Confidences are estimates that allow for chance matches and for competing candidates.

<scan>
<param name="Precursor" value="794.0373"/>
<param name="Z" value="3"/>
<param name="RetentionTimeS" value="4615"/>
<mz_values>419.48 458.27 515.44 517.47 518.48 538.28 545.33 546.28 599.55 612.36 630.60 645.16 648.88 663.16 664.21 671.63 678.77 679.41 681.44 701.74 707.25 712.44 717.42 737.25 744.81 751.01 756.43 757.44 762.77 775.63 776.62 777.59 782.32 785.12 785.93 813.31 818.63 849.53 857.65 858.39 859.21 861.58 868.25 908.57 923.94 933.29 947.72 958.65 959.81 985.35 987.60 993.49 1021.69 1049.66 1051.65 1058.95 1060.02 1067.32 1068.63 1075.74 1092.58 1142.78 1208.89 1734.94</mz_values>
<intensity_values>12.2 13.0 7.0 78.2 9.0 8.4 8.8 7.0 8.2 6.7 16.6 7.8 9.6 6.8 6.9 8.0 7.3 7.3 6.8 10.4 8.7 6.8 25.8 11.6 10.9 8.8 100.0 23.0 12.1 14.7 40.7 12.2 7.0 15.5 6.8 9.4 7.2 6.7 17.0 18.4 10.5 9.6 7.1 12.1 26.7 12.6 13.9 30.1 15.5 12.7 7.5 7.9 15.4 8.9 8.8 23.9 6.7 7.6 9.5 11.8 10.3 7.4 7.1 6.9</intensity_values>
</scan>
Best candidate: FVFADDNVLAGSGETTPNSPDAR [99%]
Modifications: none
Molecular formula: C102H154N28O38
Monoisotopic mass: 2379.0979 Da
Error: -3.3 ppm
Share of listed intensity explained: 36%
Cleavages seen: 9 of 22
Protein: DUF1302 domain-containing protein (MXAN_2659, Q1D8Z5)
Location: 31-53
Species: Myxococcus xanthus
Precursor neutral mass: 2379.090 Da
Stretches of unproven order: F1-V8, G11-E14, P20-R23
Peak annotations: 458.27 [y4+], 545.33 [y5+], 645.16 [y13++], 671.63 [y14-H2O++], 737.25 [y15++], 756.43 [y7+], 757.44 [y7+ M+1], 762.77 [b15++], 813.31 [b16++], 857.65 [y8+], 861.58 [b17++], 908.57 [b8+], 958.65 [y9+], 959.81 [y9+ M+1], 985.35 [y20-H2O++], 1021.69 [b9+], 1075.74 [b10-NH3+], 1092.58 [b10+]

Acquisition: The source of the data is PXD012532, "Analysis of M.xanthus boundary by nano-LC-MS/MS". The sample comes from Myxococcus xanthus DK 1622. Proteomics of Myxococcus xanthus colony boundaries formed between wild-type DK1622 and the incompatible immunity mutant ΔMXAN_0049 on agar plates. Cells from the boundary zone are compared with cells from non-boundary interaction zones (DK1622 against DK1622 and ΔMXAN_0049 against ΔMXAN_0049), with three biological replicates each. Conditions of this sample: strain: DK1622; material: colony cells from interaction zone; medium: CTT agar (1.5%); pairing: wild type with wild type (non-boundary); genotype: wild type. Protease: trypsin. Instrument: LTQ Orbitrap Velos, CID. Fragment m/z values are accurate only to about 0.5.